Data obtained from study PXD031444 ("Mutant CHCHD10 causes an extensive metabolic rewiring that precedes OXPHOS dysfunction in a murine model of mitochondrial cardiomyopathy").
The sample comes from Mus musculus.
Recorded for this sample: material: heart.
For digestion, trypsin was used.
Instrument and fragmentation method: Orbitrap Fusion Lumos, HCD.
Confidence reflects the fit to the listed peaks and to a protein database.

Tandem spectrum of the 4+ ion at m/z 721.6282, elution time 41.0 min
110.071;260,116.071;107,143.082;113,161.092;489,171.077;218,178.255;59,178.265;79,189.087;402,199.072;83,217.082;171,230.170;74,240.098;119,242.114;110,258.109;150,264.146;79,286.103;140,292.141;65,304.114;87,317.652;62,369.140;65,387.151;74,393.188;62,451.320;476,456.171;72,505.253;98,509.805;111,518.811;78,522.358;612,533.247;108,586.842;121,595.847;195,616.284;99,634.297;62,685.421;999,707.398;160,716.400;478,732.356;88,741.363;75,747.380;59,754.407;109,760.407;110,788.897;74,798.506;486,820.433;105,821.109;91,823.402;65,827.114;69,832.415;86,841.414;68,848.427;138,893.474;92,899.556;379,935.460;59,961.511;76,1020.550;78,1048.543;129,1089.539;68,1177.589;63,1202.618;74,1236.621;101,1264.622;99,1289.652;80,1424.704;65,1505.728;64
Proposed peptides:
  TSSESIYSRPGSSIPGSPGHTIYAK[TMTpro], 90%
PTMs: a TMTpro tag on K25 | Chemical formula: C120[13C]7H200N32[15N]2O42 | Calculated mass: 2882.4735 Da | Share of listed intensity explained: 68% | Bond coverage: 11 of 24 | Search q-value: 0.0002 | Species: Mus musculus | Precursor neutral mass: 2882.484 Da | Order not fixed by the main ion series: T1-S2, S3-E4, S5-I6, Y7-I14, P15-S17, P18-G19
Marked peaks:
110.07: imm(H)
161.09: a2
171.08: b2-H2O
189.09: b2
199.07: internal SE-H2O
217.08: internal SE
242.11: internal PGS
258.11: b3-H2O
286.10: internal SSE-H2O
292.14: internal PGH
304.11: internal SSE
387.15: b4-H2O
393.19: internal PGHT
451.32: y1
509.81: y6-H2O^2
518.81: y6^2
522.36: y2
533.25: internal PGSPGH
586.84: y8-H2O^2
595.85: y8^2
685.42: y3
707.40: y11-H2O^2
716.40: y11^2
760.41: y19^3
798.51: y4
827.11: y21^3
899.56: y5